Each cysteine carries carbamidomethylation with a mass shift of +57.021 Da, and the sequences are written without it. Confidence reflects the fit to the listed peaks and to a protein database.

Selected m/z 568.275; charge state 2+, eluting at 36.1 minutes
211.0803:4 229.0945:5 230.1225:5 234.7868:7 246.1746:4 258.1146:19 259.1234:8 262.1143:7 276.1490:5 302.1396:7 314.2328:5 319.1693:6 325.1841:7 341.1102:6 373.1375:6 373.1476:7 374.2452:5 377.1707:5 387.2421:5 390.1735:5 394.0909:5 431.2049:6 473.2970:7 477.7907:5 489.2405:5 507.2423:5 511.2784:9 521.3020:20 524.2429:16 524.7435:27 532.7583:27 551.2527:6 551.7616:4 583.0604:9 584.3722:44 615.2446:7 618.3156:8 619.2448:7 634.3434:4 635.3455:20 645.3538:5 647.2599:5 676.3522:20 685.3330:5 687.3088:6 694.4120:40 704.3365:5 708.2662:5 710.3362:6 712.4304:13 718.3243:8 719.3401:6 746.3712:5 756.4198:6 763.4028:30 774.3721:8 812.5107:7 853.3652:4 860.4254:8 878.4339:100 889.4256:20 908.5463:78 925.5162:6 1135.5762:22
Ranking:
* AWDQNFNIK (0.99)
Theoretical neutral mass: 1134.5458 Da
Intensity explained: 34%
Backbone bonds with an ion: 5 of 8
Specificity: one end was not made by the enzyme
Assignments: 230.1225 a2, 373.1476 b3, 390.1735 int QNF, 431.2049 y7-NH3²⁺, 489.2405 int NFNI, 521.3020 y4, 524.2429 y8-NH3²⁺, 532.7583 y8²⁺, 615.2446 b5, 618.3156 y5-NH3, 635.3455 y5, 746.3712 y6-NH3, 763.4028 y6, 860.4254 y7-H2O, 878.4339 y7

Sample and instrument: Digestion was done with trypsin.